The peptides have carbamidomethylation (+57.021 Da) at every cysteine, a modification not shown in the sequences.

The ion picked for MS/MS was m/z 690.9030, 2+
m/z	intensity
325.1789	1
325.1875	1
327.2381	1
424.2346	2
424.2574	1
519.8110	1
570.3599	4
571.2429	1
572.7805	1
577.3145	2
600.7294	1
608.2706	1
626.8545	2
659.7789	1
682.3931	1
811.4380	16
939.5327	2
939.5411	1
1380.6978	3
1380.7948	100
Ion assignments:
m/z 1380.79: precursor
m/z 811.44: y8
m/z 570.36: b5
m/z 577.31: y11^2+
m/z 626.85: y12^2+
m/z 939.54: y9
m/z 682.39: precursor-NH3^2+
m/z 519.81: y10^2+
m/z 325.19: b3-H2O
m/z 424.26: b4-H2O
Best hit: KVDVKPGNASPLR
Estimated confidence: very likely
PTMs: none
Elemental formula: C60H105N19O18
Mass error: +2.1 ppm
Matched intensity: 90%
Cleavages seen: 5 of 12
Protein match: Large ribosomal subunit protein uL2 (rplB, B8H4D7)
Organism: Caulobacter vibrioides
Measured neutral mass: 1379.791 Da
Stretches of unproven order: P6-R13

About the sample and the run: The sample material stems from Caulobacter vibrioides NA1000. Sample details: strain: NA1000; medium: PYE. Cleavage enzyme: trypsin. Acquired on timsTOF Pro.